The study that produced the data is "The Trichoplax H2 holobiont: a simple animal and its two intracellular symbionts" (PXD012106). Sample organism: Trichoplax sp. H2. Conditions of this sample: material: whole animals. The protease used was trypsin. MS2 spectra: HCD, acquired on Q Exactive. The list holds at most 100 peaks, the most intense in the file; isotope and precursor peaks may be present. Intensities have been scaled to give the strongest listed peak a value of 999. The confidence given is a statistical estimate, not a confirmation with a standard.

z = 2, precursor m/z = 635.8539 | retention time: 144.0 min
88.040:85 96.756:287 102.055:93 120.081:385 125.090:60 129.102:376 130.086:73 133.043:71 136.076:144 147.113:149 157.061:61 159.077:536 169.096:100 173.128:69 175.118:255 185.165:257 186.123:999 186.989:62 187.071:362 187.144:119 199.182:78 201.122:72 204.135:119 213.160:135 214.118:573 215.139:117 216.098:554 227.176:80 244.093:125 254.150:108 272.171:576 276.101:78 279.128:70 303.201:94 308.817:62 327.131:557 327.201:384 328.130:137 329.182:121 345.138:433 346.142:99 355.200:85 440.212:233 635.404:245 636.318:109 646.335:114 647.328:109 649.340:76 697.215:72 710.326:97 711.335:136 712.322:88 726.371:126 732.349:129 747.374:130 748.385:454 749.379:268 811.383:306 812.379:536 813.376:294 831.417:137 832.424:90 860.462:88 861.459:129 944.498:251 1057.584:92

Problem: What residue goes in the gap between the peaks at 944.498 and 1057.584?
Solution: Subtraction gives 113.086, which matches the residue mass of leucine or isoleucine (L/I) (113.084).

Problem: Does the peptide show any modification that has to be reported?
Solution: Modifications to report: none.

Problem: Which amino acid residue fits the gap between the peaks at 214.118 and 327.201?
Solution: gap=113.083; residue=leucine or isoleucine (L/I); residue mass=113.084

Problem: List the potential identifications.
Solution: NVLLVEENNVK
Conf.: 0.99

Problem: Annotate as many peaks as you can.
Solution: 186.123 = a2+, 214.118 = b2+, 327.201 = b3+, 129.102 = y1-H2O+, 944.498 = y8+, 147.113 = y1+, 831.417 = y7+, 732.349 = y6+, 102.055 = immonium E, 1057.584 = y9+, 832.424 = y7+ iso1, 130.086 = y1-NH3+

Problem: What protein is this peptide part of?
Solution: peptidylprolyl isomerase (TRIADDRAFT_63767, B3RSG2, Trichoplax adhaerens), residues 473 to 483.

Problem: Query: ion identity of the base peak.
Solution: For m/z 186.123, the assignment is a2+: the first 2 residues (NV), charge 1+, minus CO.